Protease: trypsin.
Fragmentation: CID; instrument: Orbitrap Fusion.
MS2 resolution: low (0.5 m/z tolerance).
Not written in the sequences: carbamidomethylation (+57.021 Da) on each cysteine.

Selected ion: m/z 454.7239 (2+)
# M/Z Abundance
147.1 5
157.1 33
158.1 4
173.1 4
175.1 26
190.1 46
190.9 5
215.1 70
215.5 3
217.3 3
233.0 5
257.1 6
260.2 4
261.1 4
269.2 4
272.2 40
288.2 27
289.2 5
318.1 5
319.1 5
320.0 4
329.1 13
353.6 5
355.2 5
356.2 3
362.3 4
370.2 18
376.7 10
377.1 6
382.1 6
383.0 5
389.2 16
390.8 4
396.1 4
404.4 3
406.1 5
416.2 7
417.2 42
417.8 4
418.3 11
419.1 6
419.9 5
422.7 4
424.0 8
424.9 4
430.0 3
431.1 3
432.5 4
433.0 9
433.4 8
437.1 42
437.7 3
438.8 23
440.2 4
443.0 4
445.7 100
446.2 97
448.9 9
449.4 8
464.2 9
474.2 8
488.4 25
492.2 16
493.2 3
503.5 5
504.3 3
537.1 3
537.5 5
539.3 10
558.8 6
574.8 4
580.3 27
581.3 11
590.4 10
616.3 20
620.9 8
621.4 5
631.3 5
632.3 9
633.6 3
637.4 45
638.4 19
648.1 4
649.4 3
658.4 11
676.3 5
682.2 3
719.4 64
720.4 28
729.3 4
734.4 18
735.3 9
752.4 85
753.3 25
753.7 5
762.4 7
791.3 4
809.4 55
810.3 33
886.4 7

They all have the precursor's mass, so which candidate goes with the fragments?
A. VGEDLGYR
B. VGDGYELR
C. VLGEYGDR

Candidate B: VGDGYELR. b and y ions with a match: 6 for A, 15 for B and 4 for C.

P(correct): 0.99
Assigned peaks: 157.1 -> b2, 175.1 -> y1, 272.2 -> b3, 288.2 -> y2, 329.1 -> b4, 376.7 -> y6^2+, 417.2 -> y3, 445.7 -> precursor-H2O^2+, 464.2 -> a5, 474.2 -> b5-H2O, 492.2 -> b5, 493.2 -> b5 iso1, 580.3 -> y4, 581.3 -> y4 iso1, 621.4 -> b6, 637.4 -> y5, 638.4 -> y5 iso1, 734.4 -> b7, 735.3 -> b7 iso1, 752.4 -> y6, 753.3 -> y6 iso1, 791.3 -> y7-H2O, 809.4 -> y7, 810.3 -> y7 iso1